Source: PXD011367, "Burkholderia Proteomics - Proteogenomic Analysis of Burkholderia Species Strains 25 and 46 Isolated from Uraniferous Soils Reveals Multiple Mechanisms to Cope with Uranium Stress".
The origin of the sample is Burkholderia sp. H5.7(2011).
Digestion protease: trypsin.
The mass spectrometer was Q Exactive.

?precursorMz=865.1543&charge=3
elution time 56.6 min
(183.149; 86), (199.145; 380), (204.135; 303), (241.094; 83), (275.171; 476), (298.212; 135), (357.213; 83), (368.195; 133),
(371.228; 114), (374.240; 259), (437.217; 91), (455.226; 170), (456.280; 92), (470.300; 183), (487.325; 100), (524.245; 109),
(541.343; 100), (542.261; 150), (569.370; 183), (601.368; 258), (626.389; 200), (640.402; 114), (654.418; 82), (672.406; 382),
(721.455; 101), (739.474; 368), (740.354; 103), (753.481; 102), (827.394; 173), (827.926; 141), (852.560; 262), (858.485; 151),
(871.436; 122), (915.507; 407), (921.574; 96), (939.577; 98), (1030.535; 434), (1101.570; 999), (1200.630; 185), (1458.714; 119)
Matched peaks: 204.135 -> y2 | 275.171 -> y3 | 374.240 -> y4 | 487.325 -> y5 | 601.368 -> y6 | 672.406 -> y7 | 858.485 -> y8 | 915.507 -> y9 | 1030.535 -> y10 | 1101.570 -> y11 | 1200.630 -> y12 | 827.926 -> y17++ | 871.436 -> y18++ | 199.145 -> b2 | 298.212 -> b3 | 456.280 -> b5 | 569.370 -> b6 | 626.389 -> b7 | 739.474 -> b8 | 852.560 -> b9 | 939.577 -> b10 | 357.213 -> y4-NH3 | 470.300 -> y5-NH3 | 721.455 -> b8-H2O | 921.574 -> b10-H2O | 368.195 -> int PVGN | 371.228 -> int VTGL | 455.226 -> int PVGNS
Proposed peptides: {"VVVTGLGLISPVGNSVADGWANLVAGK": "99%"}
Formula: C117H193N31O35 | Monoisotopic mass: 2592.4275 Da | Intensity explained: 84% | Backbone bonds with an ion: 19 of 26 | Precursor neutral mass: 2592.441 Da | Order taken from the database: T4-G5, P11-S15, G26-K27